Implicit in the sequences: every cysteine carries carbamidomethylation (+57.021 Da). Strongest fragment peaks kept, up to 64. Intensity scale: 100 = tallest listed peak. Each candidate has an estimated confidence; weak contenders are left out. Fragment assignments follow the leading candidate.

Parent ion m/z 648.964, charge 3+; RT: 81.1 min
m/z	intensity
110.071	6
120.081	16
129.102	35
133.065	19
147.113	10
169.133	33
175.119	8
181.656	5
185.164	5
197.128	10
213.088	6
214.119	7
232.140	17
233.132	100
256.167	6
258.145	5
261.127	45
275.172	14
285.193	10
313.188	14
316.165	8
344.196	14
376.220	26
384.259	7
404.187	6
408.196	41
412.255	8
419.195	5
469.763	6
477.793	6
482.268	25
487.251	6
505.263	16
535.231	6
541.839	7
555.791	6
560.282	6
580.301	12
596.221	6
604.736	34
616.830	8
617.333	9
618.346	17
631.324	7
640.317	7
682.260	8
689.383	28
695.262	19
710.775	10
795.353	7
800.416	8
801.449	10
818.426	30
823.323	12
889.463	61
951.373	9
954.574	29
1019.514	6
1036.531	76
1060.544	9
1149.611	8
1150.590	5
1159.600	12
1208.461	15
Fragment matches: 129.102 [a2]; 604.736 [y10 2+]; 695.262 [y6]; 232.140 [y2]; 1208.461 [y10]; 313.188 [b4]; 823.323 [y7]; 710.775 [y12 2+]; 285.193 [a4]; 951.373 [y8]; 412.255 [b5]; 175.119 [y1]; 214.119 [b3]; 384.259 [a5]; 596.221 [y10-NH3 2+]; 535.231 [y5]; 404.187 [y4]
Proposed sequence: GVGVVIPDPCQQCMGDGR (99%)
Chemical formula: C78H129N25O27S3
Bonds covered: 12 of 17
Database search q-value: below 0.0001
From protein: Chaperone protein DnaJ 2 (dnaJ2, P9WNV7)
Position in protein: 193-210
Organism: Mycobacterium tuberculosis

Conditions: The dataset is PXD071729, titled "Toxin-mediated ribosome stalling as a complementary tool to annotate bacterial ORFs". Sample: Mycobacterium tuberculosis H37Rv. Protease for the digest: trypsin. Analysis was carried out on Orbitrap Eclipse.